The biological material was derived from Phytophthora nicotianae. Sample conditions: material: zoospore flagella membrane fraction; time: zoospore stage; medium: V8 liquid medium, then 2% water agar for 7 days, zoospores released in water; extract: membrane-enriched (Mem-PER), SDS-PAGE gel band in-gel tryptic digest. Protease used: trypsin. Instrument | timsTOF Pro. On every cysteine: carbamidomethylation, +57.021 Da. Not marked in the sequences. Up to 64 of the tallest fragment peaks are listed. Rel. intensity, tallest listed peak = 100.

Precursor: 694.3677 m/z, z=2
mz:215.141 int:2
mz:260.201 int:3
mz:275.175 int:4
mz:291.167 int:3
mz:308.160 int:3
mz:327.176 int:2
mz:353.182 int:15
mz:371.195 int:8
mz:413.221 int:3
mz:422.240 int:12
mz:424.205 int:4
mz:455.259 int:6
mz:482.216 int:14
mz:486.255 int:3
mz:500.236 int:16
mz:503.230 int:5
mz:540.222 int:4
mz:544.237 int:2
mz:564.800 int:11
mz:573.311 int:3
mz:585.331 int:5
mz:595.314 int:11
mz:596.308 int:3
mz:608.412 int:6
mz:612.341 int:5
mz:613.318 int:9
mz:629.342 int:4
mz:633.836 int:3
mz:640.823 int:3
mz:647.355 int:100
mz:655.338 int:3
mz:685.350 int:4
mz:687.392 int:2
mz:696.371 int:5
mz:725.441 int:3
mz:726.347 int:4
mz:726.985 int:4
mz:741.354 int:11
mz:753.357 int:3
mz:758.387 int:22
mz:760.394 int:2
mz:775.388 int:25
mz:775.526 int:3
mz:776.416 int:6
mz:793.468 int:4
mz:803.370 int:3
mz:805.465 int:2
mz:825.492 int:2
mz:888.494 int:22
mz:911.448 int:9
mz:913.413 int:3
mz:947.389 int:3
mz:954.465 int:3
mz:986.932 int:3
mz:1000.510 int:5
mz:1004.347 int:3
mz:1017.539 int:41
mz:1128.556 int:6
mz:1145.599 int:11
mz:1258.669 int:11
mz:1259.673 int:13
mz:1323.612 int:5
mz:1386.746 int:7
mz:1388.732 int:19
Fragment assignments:
  215.141 a2
  275.175 y2
  353.182 b3-18
  371.195 b3
  422.240 y3
  482.216 b4-18
  500.236 b4
  573.311 y9(2+)
  595.314 b5-18
  613.318 b5
  647.355 y5
  685.350 parent-18(2+)
  758.387 y6-17
  888.494 y7
  1000.510 y8-17
  1017.539 y8
  1128.556 y9-17
  1145.599 y9
  1258.669 y10
  1259.673 y10 isotope
ID: ELQELQPQFQK
Certainty: 99%
Modifications: none
Formula: C62H98N16O20
Error: +4.7 ppm
Bond coverage: 8 of 10
Residues whose order the peaks leave open: P7-Q8, Q10-K11